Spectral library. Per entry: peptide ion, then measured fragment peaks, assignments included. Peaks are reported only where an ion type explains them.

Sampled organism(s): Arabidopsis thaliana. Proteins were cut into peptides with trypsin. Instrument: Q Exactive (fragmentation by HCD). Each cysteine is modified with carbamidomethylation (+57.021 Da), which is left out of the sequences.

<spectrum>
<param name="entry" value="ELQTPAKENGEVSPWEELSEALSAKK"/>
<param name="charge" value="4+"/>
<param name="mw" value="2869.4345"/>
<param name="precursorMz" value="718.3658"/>
<mz_values>833.471 744.386 215.139 353.182 1204.647 1075.591 946.550 433.275 617.397 787.906 542.224 284.140 746.439 800.407 1487.780 225.123 1390.721 256.144 454.227 413.181 546.359 242.150 275.208 1186.620 735.881 243.134 837.436 297.191 735.384 695.862 742.334 288.119 597.301 346.243 1179.555</mz_values>
<intensity_values>100 83 69 58 45 40 36 30 30 29 29 29 28 28 26 25 24 23 22 18 17 16 14 14 13 12 12 11 11 10 9 9 8 8 8</intensity_values>
<annotation>"y8" "y13++" "a2" "b3-H2O" "y11" "y10" "y9" "y4" "y6" "y14++" "internal PWEE" "internal PW" "y7" "y22+++" "y13" "b2-H2O" "y12" "internal PW-CO" "b4-H2O" "internal PWE" "y5" "internal LQ" "y2" "y11-H2O" "y13-NH3++" "b2" "y15++" "internal PAK" "y13-H2O++" "y12++" "internal PWEELS" "internal SEA" "internal PAKENG" "y3" "b11-H2O"</annotation>
</spectrum>
Match probability: 99%